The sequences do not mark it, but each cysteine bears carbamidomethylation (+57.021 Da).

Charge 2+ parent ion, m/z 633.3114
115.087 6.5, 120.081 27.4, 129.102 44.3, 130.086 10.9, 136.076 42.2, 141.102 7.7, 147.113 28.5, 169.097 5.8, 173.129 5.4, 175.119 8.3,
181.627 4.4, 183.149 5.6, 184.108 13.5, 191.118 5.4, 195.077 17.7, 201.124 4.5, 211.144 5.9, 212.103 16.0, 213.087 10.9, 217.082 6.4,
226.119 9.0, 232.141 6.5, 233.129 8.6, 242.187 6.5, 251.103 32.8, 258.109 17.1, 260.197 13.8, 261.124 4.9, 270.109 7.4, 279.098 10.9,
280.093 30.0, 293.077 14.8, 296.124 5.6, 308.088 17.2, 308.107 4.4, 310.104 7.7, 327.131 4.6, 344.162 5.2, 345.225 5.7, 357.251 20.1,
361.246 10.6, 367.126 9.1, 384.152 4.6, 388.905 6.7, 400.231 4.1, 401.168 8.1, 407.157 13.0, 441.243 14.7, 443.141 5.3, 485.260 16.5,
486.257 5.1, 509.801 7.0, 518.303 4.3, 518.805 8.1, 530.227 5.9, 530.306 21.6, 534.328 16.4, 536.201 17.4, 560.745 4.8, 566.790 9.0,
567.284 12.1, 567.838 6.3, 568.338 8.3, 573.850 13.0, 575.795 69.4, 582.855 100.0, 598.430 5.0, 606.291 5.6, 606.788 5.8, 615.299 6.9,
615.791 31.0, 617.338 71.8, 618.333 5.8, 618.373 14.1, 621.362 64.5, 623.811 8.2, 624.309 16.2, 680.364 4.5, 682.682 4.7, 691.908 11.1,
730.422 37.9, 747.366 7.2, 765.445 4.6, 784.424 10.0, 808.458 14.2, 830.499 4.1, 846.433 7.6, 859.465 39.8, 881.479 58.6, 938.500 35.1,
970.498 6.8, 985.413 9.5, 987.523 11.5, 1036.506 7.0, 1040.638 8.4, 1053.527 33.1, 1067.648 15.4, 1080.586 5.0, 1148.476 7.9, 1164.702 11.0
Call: DYQEISGQLGR
Est. probability: 99%
Formula: C53H84N16O20
Theoretical neutral mass: 1264.6048 Da
Bond coverage: 9 of 10
Measured neutral mass: 1264.608 Da
Stretches of unproven order: G7-Q8
Annotated peaks: y1 175.119 | y2 232.141 | y3 345.225 | y5 530.306 | y6 617.338 | y7 730.422 | y8 859.465 | y9 987.523 | y10++ 575.795 | b2 279.098 | b3 407.157 | b4 536.201 | y9-NH3 970.498 | y9-H2O++ 485.260 | y10-H2O++ 566.790 | y10-NH3++ 567.284 | a2 251.103 | precursor-H2O++ 624.309 | imm Y 136.076
Further peaks fit a co-eluting peptide: IKDEPDDDGYFAPPKEDIKPLK (4+), giving y1 147.113 | b2 242.187 | y2 260.197 | y3 357.251 | b4 486.257 | y5 598.430 | b9 985.413 | y9 1067.648 | b10 1148.476 | y10 1164.702

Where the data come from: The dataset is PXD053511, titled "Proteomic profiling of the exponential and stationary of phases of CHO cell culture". The biological source of the sample is Cricetulus griseus. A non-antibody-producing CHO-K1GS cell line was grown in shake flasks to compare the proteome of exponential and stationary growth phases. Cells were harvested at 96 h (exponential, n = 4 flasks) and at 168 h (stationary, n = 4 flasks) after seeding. Experimental condition: strain: CHO-K1GS (non-antibody producing); material: cell pellet; medium: CD FortiCHO with 4 mM L-glutamine; treatment: cycloheximide before harvest; dose: 100 µg/ml for 5 min; time: 96 h (exponential phase). Cleaved with trypsin. Spectra were acquired by HCD fragmentation; the instrument was Orbitrap Eclipse.